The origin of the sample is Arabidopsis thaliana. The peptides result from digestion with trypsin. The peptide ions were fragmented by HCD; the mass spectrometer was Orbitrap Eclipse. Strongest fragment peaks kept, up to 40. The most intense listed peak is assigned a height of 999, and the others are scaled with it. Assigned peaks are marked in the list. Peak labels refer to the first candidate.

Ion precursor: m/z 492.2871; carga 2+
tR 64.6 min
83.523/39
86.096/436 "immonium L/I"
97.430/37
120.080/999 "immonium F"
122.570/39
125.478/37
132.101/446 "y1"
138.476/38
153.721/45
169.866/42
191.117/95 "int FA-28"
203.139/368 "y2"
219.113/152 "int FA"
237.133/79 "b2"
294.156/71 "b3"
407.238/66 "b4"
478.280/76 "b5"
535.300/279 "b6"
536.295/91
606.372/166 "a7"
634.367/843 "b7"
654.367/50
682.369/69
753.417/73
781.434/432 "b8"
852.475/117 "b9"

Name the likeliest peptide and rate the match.
VHGLAGVFAL 99%

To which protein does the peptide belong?
Glycine dehydrogenase (decarboxylating) 2, mitochondrial (GLDP2, O80988), residues 437 to 446; it is shared, with other genes numbering 4.

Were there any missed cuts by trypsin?
No missed cleavages.